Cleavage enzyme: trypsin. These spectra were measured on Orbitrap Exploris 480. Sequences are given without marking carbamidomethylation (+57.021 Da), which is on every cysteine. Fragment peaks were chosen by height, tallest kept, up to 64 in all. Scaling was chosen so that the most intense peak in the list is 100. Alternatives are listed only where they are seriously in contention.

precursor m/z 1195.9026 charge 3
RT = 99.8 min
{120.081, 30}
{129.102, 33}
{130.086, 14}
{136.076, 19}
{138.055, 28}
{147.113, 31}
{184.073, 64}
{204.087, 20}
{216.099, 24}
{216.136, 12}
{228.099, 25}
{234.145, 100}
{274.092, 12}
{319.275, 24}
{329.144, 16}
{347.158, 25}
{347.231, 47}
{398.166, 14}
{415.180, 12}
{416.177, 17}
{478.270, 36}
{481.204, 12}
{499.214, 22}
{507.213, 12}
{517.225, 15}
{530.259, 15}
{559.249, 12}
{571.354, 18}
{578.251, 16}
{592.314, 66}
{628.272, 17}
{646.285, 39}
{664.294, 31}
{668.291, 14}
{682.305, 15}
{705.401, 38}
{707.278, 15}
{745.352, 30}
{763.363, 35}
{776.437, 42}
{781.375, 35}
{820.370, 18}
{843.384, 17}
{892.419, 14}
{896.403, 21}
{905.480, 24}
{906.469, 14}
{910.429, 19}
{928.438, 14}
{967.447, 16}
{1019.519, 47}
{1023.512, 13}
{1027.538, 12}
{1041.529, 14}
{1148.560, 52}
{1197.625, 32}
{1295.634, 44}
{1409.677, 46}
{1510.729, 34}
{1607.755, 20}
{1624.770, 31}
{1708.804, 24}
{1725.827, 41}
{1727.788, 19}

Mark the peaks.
{"y1": 147.11, "y2": 234.15, "y3": 347.23, "y4": 478.27, "y5": 592.31, "y6": 705.40, "y7": 776.44, "y8": 905.48, "y9": 1019.52, "y10": 1148.56, "y11": 1295.63, "y12": 1409.68, "y13": 1510.73, "y14": 1624.77, "y15": 1725.83, "b4": 347.16, "b7": 682.31, "b8": 781.38, "b9": 928.44, "b10": 1041.53, "y1-H2O": 129.10, "y1-NH3": 130.09, "y2-H2O": 216.14, "y14-NH3": 1607.76, "y15-NH3": 1708.80, "b3-H2O": 228.10, "b4-H2O": 329.14, "b5-H2O": 416.18, "b6-H2O": 517.23, "b7-H2O": 664.29, "b8-H2O": 763.36, "b9-H2O": 910.43, "b10-H2O": 1023.51, "int(TN)": 216.10, "int(YDLD)": 507.21, "F immonium": 120.08, "Y immonium": 136.08}

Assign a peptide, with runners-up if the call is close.
SSATSTFVFLEYDLDALTNTNFENEALNMISK, almost certain, 99%

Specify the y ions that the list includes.
y1, y2, y3, y4, y5, y6, y7, y8, y9, y10, y11, y12, y13, y14 and y15.

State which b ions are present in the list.
b4, b7, b8, b9 and b10.